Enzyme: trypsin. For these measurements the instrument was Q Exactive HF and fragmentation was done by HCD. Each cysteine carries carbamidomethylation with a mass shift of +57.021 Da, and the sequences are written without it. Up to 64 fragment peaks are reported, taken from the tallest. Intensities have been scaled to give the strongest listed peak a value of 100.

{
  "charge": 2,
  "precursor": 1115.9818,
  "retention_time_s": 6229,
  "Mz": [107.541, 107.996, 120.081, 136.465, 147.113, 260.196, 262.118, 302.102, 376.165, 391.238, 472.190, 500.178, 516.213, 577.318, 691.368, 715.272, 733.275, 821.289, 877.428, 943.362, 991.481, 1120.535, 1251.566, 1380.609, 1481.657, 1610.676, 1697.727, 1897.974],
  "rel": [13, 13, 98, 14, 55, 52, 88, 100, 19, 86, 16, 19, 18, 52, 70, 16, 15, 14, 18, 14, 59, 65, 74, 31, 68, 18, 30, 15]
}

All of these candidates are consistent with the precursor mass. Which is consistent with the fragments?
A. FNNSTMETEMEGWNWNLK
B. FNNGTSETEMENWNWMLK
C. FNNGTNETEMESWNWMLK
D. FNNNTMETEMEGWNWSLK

FNNGTSETEMENWNWMLK (B). For the b and y ions, the match counts are 4 for A, 14 for B, 9 for C and 5 for D.

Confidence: 0.99
What each peak is: {"y1": 147.113, "y2": 260.196, "y3": 391.238, "y4": 577.318, "y5": 691.368, "y6": 877.428, "y7": 991.481, "y8": 1120.535, "y9": 1251.566, "y10": 1380.609, "y11": 1481.657, "y13": 1697.727, "b2": 262.118, "b3": 376.165, "b5-H2O": 516.213, "b7-NH3": 733.275, "imm(F)": 120.081}